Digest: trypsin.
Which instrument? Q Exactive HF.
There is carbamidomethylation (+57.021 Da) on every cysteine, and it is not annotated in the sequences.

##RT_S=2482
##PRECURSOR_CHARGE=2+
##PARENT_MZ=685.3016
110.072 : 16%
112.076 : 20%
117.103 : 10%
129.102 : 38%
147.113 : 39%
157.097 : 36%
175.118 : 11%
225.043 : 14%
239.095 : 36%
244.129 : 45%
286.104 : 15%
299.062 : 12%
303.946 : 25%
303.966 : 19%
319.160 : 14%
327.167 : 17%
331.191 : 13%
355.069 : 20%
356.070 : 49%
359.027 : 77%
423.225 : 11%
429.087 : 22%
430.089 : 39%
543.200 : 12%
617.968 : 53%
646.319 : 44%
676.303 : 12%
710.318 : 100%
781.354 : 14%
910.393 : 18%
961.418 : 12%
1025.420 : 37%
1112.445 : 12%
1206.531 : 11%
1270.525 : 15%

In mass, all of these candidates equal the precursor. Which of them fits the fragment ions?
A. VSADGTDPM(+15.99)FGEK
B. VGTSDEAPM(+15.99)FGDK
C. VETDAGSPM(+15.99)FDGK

Answer: B
Per candidate, the matched b and y ions number 3 for A, 9 for B and 4 for C.

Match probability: 99%
Fragment matches: 129.10 (a2), 147.11 (y1), 157.10 (b2), 244.13 (y2-H2O), 319.16 (y3), 327.17 (b4-H2O), 646.32 (y6-CH4SO), 710.32 (y6), 781.35 (y7), 910.39 (y8), 961.42 (y9-CH4SO), 1025.42 (y9), 1112.45 (y10), 1206.53 (y12-CH4SO), 1270.53 (y12)